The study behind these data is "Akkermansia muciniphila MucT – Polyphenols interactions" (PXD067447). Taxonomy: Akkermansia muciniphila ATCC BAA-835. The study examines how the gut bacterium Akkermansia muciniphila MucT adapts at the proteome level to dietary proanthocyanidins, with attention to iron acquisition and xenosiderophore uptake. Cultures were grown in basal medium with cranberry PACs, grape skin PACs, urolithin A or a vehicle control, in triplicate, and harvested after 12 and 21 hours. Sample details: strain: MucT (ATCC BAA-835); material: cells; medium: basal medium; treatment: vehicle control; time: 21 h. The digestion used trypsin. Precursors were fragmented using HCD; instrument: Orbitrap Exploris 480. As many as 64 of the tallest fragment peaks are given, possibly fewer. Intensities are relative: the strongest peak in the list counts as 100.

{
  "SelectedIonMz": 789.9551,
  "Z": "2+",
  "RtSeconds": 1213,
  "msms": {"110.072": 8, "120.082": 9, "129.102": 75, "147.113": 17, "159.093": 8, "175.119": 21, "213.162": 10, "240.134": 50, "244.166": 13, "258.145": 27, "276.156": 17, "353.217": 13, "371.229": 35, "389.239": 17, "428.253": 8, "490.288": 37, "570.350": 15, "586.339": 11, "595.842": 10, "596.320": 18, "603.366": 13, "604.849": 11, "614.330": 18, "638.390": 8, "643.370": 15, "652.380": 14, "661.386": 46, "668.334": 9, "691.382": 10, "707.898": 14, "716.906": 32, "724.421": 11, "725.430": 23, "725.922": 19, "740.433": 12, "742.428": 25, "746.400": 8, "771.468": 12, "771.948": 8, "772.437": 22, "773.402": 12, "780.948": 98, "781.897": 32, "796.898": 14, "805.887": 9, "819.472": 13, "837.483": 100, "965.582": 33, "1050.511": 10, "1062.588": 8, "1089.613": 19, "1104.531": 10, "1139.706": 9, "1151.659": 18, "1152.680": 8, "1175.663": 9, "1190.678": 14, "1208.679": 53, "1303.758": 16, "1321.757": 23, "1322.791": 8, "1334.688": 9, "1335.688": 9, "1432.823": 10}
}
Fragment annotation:
ion	m/z
imm H	110.07
y1-H2O	129.10
y1	147.11
imm W	159.09
b2-H2O	240.13
b2	258.15
y2	276.16
b3-H2O	353.22
b3	371.23
y3	389.24
b4	428.25
y4	490.29
y5-NH3	586.34
b10²⁺	595.84
b5-H2O	596.32
y5	603.37
y10²⁺	604.85
b5	614.33
b11-H2O²⁺	643.37
b11²⁺	652.38
y11²⁺	661.39
internal PHITLE	691.38
b12-H2O²⁺	707.90
b12²⁺	716.91
b6-H2O	724.42
y12²⁺	725.43
y6	740.43
b6	742.43
parent-H2O²⁺	780.95
y7-H2O	819.47
y7	837.48
y8	965.58
b9	1089.61
y9	1151.66
b10	1190.68
y10	1208.68
b11	1303.76
y11	1321.76
Sequence: EKLGWKPHITLEK [secure]
Molecular formula: C74H119N19O19
Intensity explained: 76%
Backbone bonds with an ion: 12 of 12
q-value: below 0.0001
Neutral mass: 1577.896 Da
Order not shown by the fragments: none